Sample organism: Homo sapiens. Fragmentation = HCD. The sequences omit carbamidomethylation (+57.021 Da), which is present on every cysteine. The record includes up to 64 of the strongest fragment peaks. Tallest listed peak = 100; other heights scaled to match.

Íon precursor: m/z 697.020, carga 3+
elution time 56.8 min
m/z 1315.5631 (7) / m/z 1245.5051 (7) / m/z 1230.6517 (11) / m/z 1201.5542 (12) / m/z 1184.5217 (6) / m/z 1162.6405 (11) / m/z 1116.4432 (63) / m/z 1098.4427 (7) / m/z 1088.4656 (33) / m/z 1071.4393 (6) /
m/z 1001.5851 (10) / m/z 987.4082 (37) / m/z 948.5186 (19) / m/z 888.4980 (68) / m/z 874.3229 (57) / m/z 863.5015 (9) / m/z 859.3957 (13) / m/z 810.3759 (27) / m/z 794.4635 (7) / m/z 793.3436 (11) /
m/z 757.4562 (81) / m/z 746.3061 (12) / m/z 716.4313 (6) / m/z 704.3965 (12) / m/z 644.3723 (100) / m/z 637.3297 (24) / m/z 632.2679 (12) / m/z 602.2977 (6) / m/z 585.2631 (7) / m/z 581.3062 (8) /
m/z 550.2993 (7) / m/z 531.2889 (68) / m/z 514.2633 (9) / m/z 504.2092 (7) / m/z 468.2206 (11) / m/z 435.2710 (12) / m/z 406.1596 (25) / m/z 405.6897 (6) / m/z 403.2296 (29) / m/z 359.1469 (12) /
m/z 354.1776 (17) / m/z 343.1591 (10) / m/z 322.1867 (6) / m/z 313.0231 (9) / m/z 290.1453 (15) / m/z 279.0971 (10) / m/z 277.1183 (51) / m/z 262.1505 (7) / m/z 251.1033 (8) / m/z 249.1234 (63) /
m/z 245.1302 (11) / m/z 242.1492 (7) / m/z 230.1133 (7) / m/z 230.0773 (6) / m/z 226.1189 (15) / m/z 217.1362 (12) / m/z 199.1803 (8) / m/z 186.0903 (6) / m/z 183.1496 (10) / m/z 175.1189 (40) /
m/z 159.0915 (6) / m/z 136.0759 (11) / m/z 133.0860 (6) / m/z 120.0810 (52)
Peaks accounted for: 175.1189 -> y1 +R | 290.1453 -> y2 +D | 403.2296 -> y3 +L | 531.2889 -> y4 +Q | 644.3723 -> y5 +L | 757.4562 -> y6 +L | 888.4980 -> y7 +M | 1001.5851 -> y8 +L | 1230.6517 -> y10 +ND | 279.0971 -> b2 +YD | 504.2092 -> b4 +PQ | 632.2679 -> b5 +Q | 746.3061 -> b6 +N | 859.3957 -> b7 +L | 1088.4656 -> b9 +ND | 1201.5542 -> b10 +L | 514.2633 -> y4-NH3 | 550.2993 -> y9-NH3²⁺ | 1071.4393 -> b9-NH3 | 1184.5217 -> b10-NH3 | 1315.5631 -> b11-NH3 | 251.1033 -> a2 | 217.1362 -> int(LM-CO) | 226.1189 -> int(PQ) | 230.0773 -> int(ND) | 242.1492 -> int(LQ) | 245.1302 -> int(LM) | 343.1591 -> int(LND) | 354.1776 -> int(PQQ) | 468.2206 -> int(PQQN) | 581.3062 -> int(PQQNL) | 136.0759 -> imm. Y
Ranking:
1) YDPQQNLNDLMLLQLDR	almost certain
Mods: none; Monoisotopic mass: 2088.0310 Da; Matched intensity: 53%; Source protein: Azurocidin (AZU1, P20160); Position in protein: 107-123; Protein's organism: Homo sapiens; Residues whose order the peaks leave open: Y1-D2, P3-Q4, N8-D9